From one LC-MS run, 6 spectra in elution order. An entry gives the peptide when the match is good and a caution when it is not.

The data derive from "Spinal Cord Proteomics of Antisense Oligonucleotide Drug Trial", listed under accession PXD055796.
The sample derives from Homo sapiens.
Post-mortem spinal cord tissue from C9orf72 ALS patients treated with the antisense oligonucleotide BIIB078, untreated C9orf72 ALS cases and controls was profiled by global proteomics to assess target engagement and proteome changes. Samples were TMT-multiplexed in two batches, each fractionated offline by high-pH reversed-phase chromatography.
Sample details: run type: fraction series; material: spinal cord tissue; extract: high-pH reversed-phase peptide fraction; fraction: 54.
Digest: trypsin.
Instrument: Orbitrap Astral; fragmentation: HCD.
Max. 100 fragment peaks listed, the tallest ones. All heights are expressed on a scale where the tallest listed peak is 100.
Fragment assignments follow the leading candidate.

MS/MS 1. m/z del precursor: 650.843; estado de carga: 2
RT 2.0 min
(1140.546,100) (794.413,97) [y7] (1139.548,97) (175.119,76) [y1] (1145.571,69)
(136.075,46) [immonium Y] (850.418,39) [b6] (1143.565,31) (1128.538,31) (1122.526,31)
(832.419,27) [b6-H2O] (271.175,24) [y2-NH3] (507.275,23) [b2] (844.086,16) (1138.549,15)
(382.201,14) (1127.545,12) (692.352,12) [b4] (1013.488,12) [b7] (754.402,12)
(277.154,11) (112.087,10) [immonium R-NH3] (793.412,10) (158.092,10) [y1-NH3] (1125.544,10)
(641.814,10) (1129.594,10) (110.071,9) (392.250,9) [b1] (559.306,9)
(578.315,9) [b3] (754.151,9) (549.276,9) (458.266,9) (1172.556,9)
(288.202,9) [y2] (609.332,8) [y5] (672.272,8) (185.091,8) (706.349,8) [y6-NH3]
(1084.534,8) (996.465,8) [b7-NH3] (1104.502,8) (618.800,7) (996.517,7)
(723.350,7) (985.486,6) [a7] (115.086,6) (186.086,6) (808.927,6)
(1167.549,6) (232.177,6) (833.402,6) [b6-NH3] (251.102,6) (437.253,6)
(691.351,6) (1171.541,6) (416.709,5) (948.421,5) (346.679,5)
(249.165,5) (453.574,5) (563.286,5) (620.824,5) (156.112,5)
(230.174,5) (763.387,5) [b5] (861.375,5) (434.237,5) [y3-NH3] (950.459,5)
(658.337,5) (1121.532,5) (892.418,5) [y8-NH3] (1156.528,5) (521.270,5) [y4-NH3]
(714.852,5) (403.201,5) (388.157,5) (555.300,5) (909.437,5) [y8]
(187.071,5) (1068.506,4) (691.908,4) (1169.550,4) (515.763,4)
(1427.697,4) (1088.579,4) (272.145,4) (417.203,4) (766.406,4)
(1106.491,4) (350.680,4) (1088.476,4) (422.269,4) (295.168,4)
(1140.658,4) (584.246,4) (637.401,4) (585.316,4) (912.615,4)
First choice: [TMTpro]-SDANASYLR
Match probability: 0.99
Alternatives: n/a
Backbone bonds with an ion: 8 of 8
Source protein: Ankyrin-3 (ANK3, Q12955)

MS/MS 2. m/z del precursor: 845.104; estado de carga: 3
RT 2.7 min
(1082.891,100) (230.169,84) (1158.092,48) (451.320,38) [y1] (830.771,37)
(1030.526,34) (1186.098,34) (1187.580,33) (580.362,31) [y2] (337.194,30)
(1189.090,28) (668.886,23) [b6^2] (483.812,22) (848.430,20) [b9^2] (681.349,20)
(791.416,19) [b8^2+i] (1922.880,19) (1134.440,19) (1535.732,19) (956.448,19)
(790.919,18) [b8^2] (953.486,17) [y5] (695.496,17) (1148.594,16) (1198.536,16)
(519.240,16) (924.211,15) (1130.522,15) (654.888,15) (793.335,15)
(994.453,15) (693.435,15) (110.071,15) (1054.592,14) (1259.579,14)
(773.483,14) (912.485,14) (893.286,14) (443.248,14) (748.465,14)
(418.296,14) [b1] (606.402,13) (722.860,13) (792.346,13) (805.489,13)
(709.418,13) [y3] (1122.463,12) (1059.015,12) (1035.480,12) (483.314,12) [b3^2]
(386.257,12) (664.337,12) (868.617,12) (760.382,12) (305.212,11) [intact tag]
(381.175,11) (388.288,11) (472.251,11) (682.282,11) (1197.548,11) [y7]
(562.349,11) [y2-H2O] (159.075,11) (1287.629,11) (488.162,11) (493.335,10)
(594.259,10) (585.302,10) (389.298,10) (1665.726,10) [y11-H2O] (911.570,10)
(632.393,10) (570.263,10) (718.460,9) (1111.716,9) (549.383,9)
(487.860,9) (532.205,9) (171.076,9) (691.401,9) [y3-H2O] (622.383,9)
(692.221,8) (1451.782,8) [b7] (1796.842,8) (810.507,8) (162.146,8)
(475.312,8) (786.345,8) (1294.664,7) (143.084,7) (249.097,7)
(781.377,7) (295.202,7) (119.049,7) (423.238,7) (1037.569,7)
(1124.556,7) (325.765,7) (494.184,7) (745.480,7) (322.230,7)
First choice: [TMTpro]-LK[TMTpro]DQDQDEDEEEK[TMTpro]
Match probability: 0.90
Alternatives: n/a
Backbone bonds with an ion: 9 of 12
Source protein: General transcription factor IIF subunit 1 (GTF2F1, P35269)

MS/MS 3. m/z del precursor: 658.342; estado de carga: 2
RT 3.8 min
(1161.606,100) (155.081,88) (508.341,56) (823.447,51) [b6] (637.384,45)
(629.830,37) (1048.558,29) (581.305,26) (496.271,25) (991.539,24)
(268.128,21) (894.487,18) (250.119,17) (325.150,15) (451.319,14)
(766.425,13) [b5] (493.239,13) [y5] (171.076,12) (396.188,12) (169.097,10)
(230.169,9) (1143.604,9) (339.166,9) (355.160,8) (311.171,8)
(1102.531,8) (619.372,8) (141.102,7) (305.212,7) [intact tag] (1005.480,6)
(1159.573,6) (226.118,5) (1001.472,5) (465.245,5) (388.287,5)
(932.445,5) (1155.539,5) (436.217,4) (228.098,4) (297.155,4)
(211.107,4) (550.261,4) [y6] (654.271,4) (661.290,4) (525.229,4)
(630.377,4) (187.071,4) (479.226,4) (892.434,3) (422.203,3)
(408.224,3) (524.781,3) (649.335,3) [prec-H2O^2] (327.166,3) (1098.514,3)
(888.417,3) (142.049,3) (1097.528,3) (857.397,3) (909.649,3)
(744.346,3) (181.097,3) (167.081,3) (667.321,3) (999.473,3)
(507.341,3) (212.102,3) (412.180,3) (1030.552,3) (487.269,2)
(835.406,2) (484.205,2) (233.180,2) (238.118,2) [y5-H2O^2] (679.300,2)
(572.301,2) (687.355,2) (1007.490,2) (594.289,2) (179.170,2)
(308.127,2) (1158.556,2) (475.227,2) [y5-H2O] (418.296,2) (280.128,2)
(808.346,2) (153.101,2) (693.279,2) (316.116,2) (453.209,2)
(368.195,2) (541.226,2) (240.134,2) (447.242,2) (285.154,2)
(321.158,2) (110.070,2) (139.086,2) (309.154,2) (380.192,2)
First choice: [TMTpro]-SSSSLGSGSSR
Match probability: 0.60
Alternatives: n/a

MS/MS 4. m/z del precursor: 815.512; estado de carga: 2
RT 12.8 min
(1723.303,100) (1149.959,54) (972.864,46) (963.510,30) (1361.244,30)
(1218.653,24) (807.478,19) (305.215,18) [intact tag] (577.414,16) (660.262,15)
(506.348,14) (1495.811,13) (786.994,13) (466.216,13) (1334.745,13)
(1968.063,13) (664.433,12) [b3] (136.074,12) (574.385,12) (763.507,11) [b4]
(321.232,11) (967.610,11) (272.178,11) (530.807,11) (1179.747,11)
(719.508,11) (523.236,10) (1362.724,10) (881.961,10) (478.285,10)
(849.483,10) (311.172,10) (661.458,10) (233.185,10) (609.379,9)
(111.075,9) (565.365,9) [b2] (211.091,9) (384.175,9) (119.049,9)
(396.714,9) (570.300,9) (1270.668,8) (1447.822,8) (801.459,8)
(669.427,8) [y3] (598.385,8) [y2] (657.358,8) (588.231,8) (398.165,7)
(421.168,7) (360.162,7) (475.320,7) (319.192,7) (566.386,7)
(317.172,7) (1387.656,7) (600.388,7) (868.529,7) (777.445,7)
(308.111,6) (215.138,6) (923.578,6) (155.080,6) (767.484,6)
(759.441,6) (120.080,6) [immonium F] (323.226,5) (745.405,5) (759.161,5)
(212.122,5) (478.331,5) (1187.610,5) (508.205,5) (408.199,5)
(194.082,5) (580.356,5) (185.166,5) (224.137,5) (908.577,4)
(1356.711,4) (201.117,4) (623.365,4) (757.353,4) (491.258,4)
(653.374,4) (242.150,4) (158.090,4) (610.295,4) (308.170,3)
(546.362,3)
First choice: [TMTpro]-FIVVTPAFK[TMTpro]
Match probability: 0.90
Alternatives: n/a
Backbone bonds with an ion: 5 of 8
Source protein: Bridge-like lipid transfer protein family member 1 (BLTP1, Q2LD37)

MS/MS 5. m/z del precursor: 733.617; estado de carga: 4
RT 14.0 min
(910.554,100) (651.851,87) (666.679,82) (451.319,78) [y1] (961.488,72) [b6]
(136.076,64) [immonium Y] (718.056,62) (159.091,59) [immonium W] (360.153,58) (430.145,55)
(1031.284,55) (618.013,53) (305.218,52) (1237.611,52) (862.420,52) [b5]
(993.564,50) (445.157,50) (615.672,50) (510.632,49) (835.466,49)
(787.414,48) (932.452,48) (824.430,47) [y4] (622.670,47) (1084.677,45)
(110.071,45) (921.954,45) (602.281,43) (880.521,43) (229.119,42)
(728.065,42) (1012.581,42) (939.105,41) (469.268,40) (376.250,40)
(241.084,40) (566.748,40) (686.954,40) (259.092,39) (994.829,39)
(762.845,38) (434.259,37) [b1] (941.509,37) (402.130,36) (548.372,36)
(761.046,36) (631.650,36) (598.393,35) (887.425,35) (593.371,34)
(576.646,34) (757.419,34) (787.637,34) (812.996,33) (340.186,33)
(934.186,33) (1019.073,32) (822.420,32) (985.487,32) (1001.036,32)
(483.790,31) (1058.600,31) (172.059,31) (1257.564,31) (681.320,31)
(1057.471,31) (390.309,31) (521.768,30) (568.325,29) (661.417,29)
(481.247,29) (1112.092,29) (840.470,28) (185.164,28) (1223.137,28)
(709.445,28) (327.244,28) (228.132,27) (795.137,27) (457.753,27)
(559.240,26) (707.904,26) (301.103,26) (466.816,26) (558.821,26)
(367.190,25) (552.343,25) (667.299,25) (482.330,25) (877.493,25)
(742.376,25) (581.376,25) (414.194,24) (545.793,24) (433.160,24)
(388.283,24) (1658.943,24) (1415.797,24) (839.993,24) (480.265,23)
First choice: [TMTpro]-EGNQEVPFDVPELWYEDEK[TMTpro]
Match probability: 0.90
Alternatives: n/a
Backbone bonds with an ion: 5 of 18
Source protein: Leucine-rich PPR motif-containing protein, mitochondrial (LRPPRC, P42704)

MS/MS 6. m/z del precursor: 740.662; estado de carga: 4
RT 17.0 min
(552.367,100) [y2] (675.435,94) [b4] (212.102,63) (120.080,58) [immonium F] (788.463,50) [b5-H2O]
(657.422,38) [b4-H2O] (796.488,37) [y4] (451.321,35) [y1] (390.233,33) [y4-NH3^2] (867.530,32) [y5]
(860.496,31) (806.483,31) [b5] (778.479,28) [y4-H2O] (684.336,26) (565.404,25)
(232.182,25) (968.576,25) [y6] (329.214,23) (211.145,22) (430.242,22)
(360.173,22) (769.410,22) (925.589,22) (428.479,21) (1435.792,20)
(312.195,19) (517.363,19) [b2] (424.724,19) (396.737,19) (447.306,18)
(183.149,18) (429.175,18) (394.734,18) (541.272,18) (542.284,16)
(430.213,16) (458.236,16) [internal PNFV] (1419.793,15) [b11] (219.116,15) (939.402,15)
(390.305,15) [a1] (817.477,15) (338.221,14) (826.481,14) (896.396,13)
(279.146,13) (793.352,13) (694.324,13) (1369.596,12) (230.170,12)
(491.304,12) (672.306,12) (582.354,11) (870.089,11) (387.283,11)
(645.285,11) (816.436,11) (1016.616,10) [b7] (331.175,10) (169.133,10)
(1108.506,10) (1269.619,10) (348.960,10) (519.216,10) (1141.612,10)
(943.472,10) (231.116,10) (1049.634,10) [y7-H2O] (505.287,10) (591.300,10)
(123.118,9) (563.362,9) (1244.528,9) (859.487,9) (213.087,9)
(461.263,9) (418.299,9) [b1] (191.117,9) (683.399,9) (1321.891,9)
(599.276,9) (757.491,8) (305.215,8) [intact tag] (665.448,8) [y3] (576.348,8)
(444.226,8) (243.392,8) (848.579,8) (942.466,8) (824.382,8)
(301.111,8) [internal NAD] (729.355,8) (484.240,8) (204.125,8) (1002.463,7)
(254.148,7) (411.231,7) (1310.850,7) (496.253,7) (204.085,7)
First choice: [TMTpro]-LVASMPLFANADPNFVTAMLTK[TMTpro]
Match probability: 0.99
Alternatives: n/a
Backbone bonds with an ion: 12 of 21
Source protein: Potassium/sodium hyperpolarization-activated cyclic nucleotide-gated channel 2 (HCN2, Q9UL51)